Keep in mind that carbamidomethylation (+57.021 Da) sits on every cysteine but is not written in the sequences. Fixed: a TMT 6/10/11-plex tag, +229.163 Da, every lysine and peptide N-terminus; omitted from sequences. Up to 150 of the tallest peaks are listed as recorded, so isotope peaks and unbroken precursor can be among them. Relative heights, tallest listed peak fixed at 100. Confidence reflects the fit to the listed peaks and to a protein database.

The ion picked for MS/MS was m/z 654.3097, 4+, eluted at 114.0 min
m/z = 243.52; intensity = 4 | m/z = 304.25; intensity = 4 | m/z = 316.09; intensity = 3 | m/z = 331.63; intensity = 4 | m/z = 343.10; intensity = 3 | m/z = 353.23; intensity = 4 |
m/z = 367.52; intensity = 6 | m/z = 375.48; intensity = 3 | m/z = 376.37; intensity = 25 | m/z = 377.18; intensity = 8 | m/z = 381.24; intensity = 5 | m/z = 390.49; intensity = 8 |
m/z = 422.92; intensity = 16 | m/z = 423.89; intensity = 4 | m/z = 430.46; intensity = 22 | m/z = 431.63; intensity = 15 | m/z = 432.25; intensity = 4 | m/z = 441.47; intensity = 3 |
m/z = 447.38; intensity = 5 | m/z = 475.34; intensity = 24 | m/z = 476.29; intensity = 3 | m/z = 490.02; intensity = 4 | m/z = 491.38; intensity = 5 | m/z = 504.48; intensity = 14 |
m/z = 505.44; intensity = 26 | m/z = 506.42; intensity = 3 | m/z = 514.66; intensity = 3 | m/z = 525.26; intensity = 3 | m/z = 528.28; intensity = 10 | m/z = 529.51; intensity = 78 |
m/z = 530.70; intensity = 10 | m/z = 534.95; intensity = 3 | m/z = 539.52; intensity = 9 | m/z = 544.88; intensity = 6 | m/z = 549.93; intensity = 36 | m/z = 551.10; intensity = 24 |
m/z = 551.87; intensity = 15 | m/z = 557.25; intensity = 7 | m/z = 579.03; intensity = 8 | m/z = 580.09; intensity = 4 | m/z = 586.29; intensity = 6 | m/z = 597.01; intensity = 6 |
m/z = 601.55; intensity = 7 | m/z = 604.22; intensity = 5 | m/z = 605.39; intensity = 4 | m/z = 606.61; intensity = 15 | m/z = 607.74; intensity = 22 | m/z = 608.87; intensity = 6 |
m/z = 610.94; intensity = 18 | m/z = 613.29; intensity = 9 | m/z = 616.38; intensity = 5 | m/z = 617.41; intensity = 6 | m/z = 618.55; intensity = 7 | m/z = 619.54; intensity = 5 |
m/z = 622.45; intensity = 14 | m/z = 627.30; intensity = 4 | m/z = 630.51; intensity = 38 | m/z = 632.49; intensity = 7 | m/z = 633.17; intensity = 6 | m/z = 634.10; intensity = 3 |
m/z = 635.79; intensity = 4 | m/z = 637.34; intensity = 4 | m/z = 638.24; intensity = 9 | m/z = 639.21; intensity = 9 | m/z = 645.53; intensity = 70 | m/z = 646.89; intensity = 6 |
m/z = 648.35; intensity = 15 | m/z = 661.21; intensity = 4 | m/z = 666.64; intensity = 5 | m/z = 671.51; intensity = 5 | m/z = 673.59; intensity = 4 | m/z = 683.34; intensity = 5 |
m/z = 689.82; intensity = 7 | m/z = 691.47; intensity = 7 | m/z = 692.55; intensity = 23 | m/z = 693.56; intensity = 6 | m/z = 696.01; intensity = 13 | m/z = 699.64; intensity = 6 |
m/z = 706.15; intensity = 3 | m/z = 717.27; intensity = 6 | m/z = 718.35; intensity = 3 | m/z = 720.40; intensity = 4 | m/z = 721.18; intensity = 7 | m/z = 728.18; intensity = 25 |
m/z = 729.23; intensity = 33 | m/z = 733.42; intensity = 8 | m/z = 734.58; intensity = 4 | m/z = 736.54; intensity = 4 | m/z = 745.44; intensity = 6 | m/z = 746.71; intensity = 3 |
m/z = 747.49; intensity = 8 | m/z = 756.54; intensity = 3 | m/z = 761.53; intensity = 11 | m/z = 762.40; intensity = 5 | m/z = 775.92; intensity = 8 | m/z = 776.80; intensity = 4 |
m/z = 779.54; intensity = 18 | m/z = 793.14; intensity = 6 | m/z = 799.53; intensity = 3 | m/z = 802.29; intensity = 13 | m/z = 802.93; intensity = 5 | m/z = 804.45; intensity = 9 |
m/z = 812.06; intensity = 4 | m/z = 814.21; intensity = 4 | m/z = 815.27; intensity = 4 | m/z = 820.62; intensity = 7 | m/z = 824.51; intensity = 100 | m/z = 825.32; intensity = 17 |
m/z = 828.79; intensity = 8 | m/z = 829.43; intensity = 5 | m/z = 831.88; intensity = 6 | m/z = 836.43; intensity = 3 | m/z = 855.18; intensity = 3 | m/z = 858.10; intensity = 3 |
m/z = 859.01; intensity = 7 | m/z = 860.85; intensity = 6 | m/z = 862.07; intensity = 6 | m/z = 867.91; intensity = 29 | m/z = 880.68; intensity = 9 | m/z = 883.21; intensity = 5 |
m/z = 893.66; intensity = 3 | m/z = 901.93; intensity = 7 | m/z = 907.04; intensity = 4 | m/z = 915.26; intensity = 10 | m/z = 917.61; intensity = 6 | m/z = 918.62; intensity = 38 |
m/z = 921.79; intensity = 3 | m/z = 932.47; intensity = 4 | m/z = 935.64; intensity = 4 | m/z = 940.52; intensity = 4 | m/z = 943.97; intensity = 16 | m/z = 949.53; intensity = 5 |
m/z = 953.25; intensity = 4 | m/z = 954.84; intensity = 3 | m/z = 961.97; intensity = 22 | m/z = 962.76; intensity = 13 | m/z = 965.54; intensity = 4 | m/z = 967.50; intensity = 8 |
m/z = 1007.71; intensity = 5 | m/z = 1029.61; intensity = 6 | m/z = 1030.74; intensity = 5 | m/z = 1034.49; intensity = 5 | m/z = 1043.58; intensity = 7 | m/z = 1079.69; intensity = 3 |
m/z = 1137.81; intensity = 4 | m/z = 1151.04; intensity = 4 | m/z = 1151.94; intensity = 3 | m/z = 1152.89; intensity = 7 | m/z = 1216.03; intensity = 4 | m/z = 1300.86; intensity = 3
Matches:
- TVVYSTSPDISFTFGEQNQAR with a calcium ion in place of two protons (+37.947 Da) (unlocalised): 90%
Measured neutral mass: 2613.210 Da
Marked peaks: 616.38 [y5]; 745.44 [y6]; 802.29 [y7]; 775.92 [y13(2+)]; 824.51 [y14(2+)]; 867.91 [y15(2+)]; 918.62 [y16(2+)]; 961.97 [y17(2+)]; 430.46 [b2]; 529.51 [b3]; 692.55 [b4]; 779.54 [b5]; 880.68 [b6]; 761.53 [b5-H2O]; 530.70 [b3 iso1]; 693.56 [b4 iso1]; 762.40 [b5-H2O iso1]

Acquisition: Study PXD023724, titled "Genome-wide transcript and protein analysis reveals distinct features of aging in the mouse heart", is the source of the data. The sample comes from Mus musculus. Whole hearts lysed in SDS buffer, reduced/alkylated, methanol/chloroform precipitated, Lys-C/trypsin digested, TMT 10-plex labelled, basic reversed-phase fractionated into 24 fractions, LC-MS/MS on Orbitrap Fusion. Experimental condition: strain: Diversity Outbred; material: heart; mixed in run: 10 mice of ages 6, 12 and 18 months, both sexes. The proteins had been digested by trypsin. Fragment spectra were generated by CID and measured on Orbitrap Fusion. Fragment tolerance: 0.5 m/z.